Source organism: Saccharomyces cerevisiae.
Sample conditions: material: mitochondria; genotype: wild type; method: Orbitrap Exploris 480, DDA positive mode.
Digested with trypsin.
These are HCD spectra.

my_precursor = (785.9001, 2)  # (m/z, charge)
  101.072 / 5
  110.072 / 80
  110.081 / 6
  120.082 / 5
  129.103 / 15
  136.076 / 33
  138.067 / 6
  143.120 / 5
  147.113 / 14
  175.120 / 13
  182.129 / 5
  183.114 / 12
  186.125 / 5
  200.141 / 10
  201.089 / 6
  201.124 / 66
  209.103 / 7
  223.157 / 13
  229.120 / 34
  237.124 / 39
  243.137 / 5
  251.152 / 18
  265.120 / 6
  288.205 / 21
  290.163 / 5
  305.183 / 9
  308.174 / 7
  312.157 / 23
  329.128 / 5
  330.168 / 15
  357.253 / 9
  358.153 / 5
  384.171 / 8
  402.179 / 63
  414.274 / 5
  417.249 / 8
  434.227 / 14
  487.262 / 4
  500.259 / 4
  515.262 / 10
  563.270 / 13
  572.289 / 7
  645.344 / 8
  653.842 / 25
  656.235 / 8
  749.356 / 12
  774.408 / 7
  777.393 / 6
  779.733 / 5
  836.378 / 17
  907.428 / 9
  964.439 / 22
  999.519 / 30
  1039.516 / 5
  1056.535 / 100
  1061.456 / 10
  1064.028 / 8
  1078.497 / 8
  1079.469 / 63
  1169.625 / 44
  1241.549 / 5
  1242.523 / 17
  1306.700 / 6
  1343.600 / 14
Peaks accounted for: y(1) +R (175.120); y(2) +I (288.205); y(3) +E (417.249); y(5) +ID (645.344); y(6) +E (774.408); y(8) +PQ (999.519); y(8)++ (500.259); y(9) +G (1056.535); y(10) +L (1169.625); y(11) +H (1306.700); y(11)++ (653.842); b(2) +TY (265.120); b(3) +H (402.179); b(4) +L (515.262); b(5) +G (572.289); b(9) (1039.516); b(3)-H2O (384.171); a(2) (237.124); precursor-NH3++ (777.393); int(HL-CO) (223.157); int(EI) (243.137); int(HL) (251.152); int(HLG) (308.174); immonium Q (101.072); immonium H (110.072); immonium Y (136.076)
Candidates:
1. TYHLGPQEIDEIR (99%)
PTMs: none | Molecular formula: C69H107N19O23 | Monoisotopic mass: 1569.7787 Da | Intensity explained: 53% | Backbone bonds with an ion: 10 of 12 | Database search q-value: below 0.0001 | From protein: Large ribosomal subunit protein mL58 (MRPL20, P22354) | Protein positions: 111-123
Likely also present: DITYNGASWEEGTK (2+), giving y(1) (147.113); b(2) (229.120); y(3) (305.183); b(3) (330.168); y(4) (434.227); y(5) (563.270); y(6) (749.356); y(7) (836.378); y(9) (964.439); y(11) (1241.549)